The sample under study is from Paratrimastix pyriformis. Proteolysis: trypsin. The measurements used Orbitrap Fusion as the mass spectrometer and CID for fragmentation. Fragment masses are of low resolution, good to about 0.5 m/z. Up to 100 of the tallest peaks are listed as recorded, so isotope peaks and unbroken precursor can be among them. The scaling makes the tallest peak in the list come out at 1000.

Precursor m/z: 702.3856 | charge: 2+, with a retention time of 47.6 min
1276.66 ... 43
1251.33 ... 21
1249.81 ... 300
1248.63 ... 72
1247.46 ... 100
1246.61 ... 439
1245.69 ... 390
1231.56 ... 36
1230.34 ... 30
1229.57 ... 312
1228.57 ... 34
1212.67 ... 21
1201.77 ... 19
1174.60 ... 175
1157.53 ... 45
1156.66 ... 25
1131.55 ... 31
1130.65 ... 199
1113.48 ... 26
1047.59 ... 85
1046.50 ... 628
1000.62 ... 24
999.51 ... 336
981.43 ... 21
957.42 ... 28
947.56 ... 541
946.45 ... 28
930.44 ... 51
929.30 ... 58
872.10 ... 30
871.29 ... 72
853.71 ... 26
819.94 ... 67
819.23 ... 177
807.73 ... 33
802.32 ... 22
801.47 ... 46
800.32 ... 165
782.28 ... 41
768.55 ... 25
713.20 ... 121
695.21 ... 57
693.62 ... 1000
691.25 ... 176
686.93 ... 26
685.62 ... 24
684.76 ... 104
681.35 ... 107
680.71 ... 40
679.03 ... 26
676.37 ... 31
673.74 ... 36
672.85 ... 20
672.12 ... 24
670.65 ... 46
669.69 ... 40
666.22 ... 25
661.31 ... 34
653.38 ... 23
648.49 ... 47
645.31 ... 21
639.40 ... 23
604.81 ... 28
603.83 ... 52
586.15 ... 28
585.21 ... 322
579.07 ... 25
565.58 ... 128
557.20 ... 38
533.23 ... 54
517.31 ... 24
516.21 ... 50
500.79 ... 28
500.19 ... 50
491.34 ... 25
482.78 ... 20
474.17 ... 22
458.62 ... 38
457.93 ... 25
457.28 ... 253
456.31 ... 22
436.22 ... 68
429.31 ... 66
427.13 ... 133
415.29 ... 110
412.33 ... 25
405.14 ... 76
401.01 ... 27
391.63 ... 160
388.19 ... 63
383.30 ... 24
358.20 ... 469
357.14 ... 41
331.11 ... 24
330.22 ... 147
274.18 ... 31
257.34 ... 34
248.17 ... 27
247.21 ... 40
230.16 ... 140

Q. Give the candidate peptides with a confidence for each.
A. [TMT6plex]-QVQQSAQMVR - confident

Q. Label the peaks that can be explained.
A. y2 274.18, a1 330.22, b1 358.20, y3-NH3 388.19, y3 405.14, a2 429.31, b2 457.28, y4-NH3 516.21, y4 533.23, b3 585.21, b3 iso1 586.15, y6 691.25, prec-H2O++ 693.62, b4 713.20, b5-H2O 782.28, b5 800.32, y7 819.23, b6 871.29, b6 iso1 872.10, y8 947.56, b7-H2O 981.43, b7 999.51, b7 iso1 1000.62, y9 1046.50, y9 iso1 1047.59, b8-NH3 1113.48, b8 1130.65, b8 iso1 1131.55, b9 1229.57

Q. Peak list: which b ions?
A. b1, b2, b3, b4, b5, b6, b7, b8 and b9.

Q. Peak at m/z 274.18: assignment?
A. m/z 274.18 is labelled y2, which refers to the last 2 residues (VR), charge 1+.

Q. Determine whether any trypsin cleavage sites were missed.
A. No missed cleavages.

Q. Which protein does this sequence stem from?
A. TM2 domain-containing protein (PAPYR_5577, A0ABQ8UH91), residues 123 to 132.